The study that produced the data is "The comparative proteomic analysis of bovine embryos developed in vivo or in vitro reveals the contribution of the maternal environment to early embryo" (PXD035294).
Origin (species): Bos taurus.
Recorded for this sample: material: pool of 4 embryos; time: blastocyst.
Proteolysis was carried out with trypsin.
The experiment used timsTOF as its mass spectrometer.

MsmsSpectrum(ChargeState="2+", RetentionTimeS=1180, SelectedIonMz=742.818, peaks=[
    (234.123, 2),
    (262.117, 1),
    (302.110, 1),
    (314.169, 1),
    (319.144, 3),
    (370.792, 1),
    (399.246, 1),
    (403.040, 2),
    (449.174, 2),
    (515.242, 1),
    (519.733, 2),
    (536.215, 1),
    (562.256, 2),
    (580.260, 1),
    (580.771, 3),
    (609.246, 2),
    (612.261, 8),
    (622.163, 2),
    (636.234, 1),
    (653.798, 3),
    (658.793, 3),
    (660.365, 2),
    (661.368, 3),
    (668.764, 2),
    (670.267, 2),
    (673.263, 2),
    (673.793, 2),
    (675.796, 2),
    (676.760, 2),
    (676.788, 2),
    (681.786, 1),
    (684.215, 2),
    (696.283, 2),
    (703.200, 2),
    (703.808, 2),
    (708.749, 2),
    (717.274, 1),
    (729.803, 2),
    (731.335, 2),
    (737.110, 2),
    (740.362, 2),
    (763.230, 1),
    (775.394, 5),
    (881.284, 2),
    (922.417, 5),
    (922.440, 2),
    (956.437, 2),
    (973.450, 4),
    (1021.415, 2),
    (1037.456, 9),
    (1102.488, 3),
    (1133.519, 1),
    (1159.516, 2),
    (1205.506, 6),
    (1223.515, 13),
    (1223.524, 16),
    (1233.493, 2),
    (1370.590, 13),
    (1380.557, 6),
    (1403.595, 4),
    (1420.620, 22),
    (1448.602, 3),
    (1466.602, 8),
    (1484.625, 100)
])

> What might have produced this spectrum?
NFGEDM(ox)DDERLK (firm, 99%)

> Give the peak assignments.
ion	m/z
y5	660.365
y6	775.394
y7	922.440
y8	1037.456
y10	1223.524
y10++	612.261
y11	1370.590
b2	262.117
b3	319.144
y10-CH4SO	1159.516
y10-H2O	1205.506
y10-CH4SO++	580.260
y11-H2O++	676.788
b3-NH3	302.110
a2	234.123
precursor	1484.625

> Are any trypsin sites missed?
1, located after R10.